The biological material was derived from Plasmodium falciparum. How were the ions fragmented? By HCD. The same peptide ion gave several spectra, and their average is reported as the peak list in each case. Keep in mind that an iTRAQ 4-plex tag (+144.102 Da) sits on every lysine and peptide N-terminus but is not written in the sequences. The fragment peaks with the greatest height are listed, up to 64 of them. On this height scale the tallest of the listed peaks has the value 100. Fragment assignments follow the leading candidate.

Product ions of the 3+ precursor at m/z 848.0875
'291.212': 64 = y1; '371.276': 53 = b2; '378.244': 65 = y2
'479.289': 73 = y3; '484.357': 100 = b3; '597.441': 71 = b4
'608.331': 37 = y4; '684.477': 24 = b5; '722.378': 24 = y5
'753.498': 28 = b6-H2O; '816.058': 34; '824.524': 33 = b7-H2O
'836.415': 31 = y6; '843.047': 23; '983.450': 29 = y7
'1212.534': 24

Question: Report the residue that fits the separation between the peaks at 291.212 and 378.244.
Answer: The observed gap, 87.032, agrees with the residue mass of serine (S), 87.032.

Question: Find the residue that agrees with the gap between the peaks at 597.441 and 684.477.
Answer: Taking the difference yields 87.036, in agreement with serine (S), residue mass 87.032.

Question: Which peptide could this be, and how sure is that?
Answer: IIILSSANNNM[Oxidation]NNM[Oxidation]NNETSK (high)